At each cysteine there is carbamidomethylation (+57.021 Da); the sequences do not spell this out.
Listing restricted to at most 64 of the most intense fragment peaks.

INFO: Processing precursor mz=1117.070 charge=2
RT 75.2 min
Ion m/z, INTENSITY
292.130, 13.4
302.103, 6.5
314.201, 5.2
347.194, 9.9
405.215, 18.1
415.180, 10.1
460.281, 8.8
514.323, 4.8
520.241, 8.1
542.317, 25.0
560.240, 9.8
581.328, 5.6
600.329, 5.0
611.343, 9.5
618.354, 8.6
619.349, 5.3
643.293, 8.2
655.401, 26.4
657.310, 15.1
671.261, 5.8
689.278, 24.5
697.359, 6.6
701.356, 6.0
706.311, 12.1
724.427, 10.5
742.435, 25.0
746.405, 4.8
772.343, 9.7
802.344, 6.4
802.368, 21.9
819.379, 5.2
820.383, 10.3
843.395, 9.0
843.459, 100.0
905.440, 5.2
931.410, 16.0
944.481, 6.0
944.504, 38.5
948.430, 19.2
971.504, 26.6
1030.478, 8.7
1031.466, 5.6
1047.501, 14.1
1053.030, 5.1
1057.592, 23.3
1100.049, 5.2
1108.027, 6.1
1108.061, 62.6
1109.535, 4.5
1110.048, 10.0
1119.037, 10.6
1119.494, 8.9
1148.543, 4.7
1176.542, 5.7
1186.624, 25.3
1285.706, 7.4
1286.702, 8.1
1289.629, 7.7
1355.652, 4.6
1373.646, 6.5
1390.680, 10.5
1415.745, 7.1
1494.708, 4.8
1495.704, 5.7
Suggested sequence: QYLN(deam)GELEVELTPQGTLAEK (prob. 99%)
PTMs: deamidation on N4 | Molecular formula: C98H157N23O36 | Monoisotopic mass: 2232.1162 Da | Bonds covered: 15 of 19 | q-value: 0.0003 | Measured neutral mass: 2232.125 Da
Fragment matches:
  347.194 y3
  460.281 y4
  618.354 y6
  746.405 y7
  843.459 y8
  944.504 y9
  1057.592 y10
  1186.624 y11
  1285.706 y12
  971.504 y18++
  1053.030 y19++
  292.130 b2
  405.215 b3
  520.241 b4
  706.311 b6
  819.379 b7
  948.430 b8
  1047.501 b9
  1176.542 b10
  1289.629 b11
  1390.680 b12
  600.329 y6-H2O
  560.240 b5-NH3
  689.278 b6-NH3
  802.368 b7-NH3
  931.410 b8-NH3
  1030.478 b9-NH3
  1373.646 b12-NH3
  1148.543 a10
  1108.061 parent-H2O++
  415.180 internal LN(deam)GE
  1286.702 y12 M+1

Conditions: In terms of species, the sample is from Adineta vaga. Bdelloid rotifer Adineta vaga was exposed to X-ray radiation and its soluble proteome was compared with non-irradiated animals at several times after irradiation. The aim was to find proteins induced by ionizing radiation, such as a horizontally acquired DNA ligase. Conditions of this sample: material: whole animal soluble protein extract. Protease for the digest: trypsin. Spectrometer: timsTOF Pro.